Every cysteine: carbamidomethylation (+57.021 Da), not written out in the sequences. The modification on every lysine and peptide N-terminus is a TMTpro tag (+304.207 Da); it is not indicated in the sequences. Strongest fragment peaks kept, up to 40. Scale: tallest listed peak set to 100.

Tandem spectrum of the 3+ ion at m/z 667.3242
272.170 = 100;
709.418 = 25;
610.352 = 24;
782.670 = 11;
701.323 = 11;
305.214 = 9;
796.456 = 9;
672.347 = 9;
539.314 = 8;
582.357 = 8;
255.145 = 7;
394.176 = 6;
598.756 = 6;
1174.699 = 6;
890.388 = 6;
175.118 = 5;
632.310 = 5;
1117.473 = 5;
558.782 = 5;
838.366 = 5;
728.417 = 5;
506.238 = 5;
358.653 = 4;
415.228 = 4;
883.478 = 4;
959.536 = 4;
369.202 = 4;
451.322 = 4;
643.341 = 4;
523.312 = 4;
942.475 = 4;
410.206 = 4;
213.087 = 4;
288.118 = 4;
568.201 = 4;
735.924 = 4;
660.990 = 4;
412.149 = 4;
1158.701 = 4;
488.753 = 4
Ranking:
  SFAVSSEGTEQGEDPR | 99%
PTMs: only the fixed ones | Matched intensity: 64% | Cleavages seen: 8 of 15 | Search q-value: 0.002 | Species: Homo sapiens | Observed mass: 1998.951 Da | Termini: one end was not made by the enzyme | Order taken from the database: S1-F2, E7-E10, Q11-D14
What each peak is:
272.170 = 100 = y_2;
709.418 = 25 = b_4;
610.352 = 24 = b_3;
782.670 = 11 = n/a;
701.323 = 11 = y_6;
305.214 = 9 = tag ion;
796.456 = 9 = b_5;
672.347 = 9 = n/a;
539.314 = 8 = b_2;
582.357 = 8 = a_3;
255.145 = 7 = y_2-NH3;
394.176 = 6 = n/a;
598.756 = 6 = n/a;
1174.699 = 6 = n/a;
890.388 = 6 = n/a;
175.118 = 5 = y_1;
632.310 = 5 = n/a;
1117.473 = 5 = y_10;
558.782 = 5 = n/a;
838.366 = 5 = n/a;
728.417 = 5 = n/a;
506.238 = 5 = n/a;
358.653 = 4 = n/a;
415.228 = 4 = n/a;
883.478 = 4 = b_6;
959.536 = 4 = n/a;
369.202 = 4 = n/a;
451.322 = 4 = n/a;
643.341 = 4 = n/a;
523.312 = 4 = n/a;
942.475 = 4 = n/a;
410.206 = 4 = n/a;
213.087 = 4 = int(DP);
288.118 = 4 = int(EGT);
568.201 = 4 = n/a;
735.924 = 4 = n/a;
660.990 = 4 = n/a;
412.149 = 4 = n/a;
1158.701 = 4 = n/a;
488.753 = 4 = n/a

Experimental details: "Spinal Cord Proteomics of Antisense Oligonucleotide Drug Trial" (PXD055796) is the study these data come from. Sample: Homo sapiens. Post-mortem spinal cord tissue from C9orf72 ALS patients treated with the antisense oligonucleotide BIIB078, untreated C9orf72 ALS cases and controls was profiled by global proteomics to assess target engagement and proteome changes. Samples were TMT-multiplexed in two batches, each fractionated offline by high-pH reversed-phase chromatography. Sample conditions: run type: fraction series; material: spinal cord tissue; extract: high-pH reversed-phase peptide fraction; fraction: 43. Enzyme used for proteolysis: trypsin. Run on Orbitrap Astral, fragmented with HCD.